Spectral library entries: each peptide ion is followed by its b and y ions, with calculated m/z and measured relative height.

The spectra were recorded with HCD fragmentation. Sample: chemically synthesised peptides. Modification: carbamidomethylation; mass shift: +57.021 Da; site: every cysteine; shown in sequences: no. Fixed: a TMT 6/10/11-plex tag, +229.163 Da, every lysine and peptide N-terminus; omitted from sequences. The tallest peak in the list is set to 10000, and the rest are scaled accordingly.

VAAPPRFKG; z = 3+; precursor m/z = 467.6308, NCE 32
moz: 1072.646; relInt: 400; label: y8
moz: 930.572; relInt: 500; label: y6
moz: 580.366; relInt: 3000; label: y3
moz: 568.366; relInt: 200; label: b4
moz: 536.827; relInt: 3701; label: y8 2+
moz: 501.308; relInt: 700; label: y7 2+
moz: 484.798; relInt: 100; label: b7 2+
moz: 471.313; relInt: 10000; label: b3
moz: 465.790; relInt: 1500; label: y6 2+
moz: 433.297; relInt: 1700; label: y2
moz: 417.263; relInt: 200; label: y5 2+
moz: 411.263; relInt: 1100; label: b6 2+
moz: 400.276; relInt: 1899; label: b2
moz: 329.239; relInt: 1000; label: b1

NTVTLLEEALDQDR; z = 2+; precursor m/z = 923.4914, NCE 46
moz: 1401.722; relInt: 100; label: y12
moz: 1302.654; relInt: 200; label: y11
moz: 1201.606; relInt: 300; label: y10
moz: 1129.630; relInt: 300; label: b8
moz: 1088.522; relInt: 400; label: y9
moz: 1000.588; relInt: 700; label: b7
moz: 975.438; relInt: 300; label: y8
moz: 871.545; relInt: 1200; label: b6
moz: 846.395; relInt: 800; label: y7
moz: 758.461; relInt: 3101; label: b5
moz: 717.353; relInt: 1400; label: y6
moz: 645.377; relInt: 4700; label: b4
moz: 544.329; relInt: 3301; label: b3
moz: 533.231; relInt: 800; label: y4
moz: 445.261; relInt: 5898; label: b2
moz: 418.204; relInt: 7300; label: y3
moz: 344.213; relInt: 6299; label: b1
moz: 290.146; relInt: 1100; label: y2
moz: 175.119; relInt: 10000; label: y1

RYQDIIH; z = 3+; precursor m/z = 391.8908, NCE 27
moz: 905.504; relInt: 1000; label: b5
moz: 792.420; relInt: 500; label: b4
moz: 549.335; relInt: 200; label: b2
moz: 509.798; relInt: 6299; label: b6 2+
moz: 497.272; relInt: 300; label: y4
moz: 453.256; relInt: 5601; label: b5 2+
moz: 396.714; relInt: 10000; label: b4 2+
moz: 382.245; relInt: 200; label: y3
moz: 269.161; relInt: 400; label: y2
moz: 193.639; relInt: 100; label: b1 2+
moz: 156.077; relInt: 6899; label: y1